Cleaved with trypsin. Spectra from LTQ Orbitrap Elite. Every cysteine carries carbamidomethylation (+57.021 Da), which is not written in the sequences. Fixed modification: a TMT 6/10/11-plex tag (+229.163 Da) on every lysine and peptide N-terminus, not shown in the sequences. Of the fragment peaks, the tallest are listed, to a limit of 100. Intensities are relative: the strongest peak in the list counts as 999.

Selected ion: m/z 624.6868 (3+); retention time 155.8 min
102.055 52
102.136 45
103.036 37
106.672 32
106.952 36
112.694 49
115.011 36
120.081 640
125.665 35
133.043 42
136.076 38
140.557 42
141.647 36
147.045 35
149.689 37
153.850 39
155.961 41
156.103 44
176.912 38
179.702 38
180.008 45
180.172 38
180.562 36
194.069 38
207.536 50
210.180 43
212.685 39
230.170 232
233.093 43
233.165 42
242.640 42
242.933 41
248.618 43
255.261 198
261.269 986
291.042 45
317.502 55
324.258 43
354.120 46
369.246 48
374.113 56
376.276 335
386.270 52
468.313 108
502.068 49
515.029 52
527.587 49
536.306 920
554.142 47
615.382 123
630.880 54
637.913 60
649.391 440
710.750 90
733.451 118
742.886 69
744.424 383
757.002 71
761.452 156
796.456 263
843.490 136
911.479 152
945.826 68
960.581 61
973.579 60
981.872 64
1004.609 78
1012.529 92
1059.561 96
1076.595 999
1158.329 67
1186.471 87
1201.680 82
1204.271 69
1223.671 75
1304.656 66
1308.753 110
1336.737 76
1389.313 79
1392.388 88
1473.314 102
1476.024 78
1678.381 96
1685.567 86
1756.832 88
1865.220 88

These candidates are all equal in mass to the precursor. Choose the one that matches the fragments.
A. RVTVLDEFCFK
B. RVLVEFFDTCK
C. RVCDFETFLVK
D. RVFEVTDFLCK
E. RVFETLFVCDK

D.

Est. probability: 0.99
Matched peaks: 1076.60 -> b7, 536.31 -> y2, 120.08 -> Imm-F, 649.39 -> y3, 744.42 -> b4-NH3, 376.28 -> y1, 796.46 -> y4, 230.17 -> whole tag, 761.45 -> b4, 911.48 -> y5, 843.49 -> b5-NH3, 615.38 -> b3-NH3, 733.45 -> a4, 1308.75 -> a9, 468.31 -> b2-NH3, 1059.56 -> b7-NH3, 1012.53 -> y6, 1336.74 -> b9, 1223.67 -> b8, 102.06 -> Imm-E, 386.27 -> b1, 133.04 -> Imm-C(cam)